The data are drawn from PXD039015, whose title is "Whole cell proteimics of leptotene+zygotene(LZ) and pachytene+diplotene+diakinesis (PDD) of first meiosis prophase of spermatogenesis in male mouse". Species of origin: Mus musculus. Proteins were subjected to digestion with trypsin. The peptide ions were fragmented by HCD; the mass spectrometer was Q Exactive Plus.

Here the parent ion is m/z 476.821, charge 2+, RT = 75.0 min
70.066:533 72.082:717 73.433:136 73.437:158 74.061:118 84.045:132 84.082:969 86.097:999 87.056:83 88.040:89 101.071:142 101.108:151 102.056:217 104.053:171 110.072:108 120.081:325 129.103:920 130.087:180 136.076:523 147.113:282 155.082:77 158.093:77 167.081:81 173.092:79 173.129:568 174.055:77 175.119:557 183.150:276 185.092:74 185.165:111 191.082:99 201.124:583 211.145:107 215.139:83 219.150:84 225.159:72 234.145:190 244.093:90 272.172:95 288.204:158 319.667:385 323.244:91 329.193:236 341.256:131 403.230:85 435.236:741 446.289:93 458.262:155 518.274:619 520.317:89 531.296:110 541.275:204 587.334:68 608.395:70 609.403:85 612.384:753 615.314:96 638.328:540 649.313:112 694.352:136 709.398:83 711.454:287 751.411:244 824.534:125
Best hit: KLVPQLVR
Confidence: 98%
Chemical formula: C44H81N13O10; Share of listed intensity explained: 36%; Bonds covered: 4 of 7; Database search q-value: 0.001; Protein: AP-1 complex subunit gamma-1 (Ap1g1, P22892); Taxon: Mus musculus; Observed mass: 951.627 Da; Stretches of unproven order: P4-V7
Interpreted peaks:
- 86.097: immonium L/I
- 84.082: immonium K-NH3
- 612.384: y5+
- 72.082: immonium V
- 175.119: y1+
- 70.066: immonium P
- 711.454: y6+
- 101.108: a1+
- 101.071: immonium Q
- 84.045: immonium Q-NH3
- 341.256: b3+
- 824.534: y7+
- 211.145: b4-NH3++
- 323.244: b3-H2O+
- 158.093: y1-NH3+
- 225.159: b2-NH3+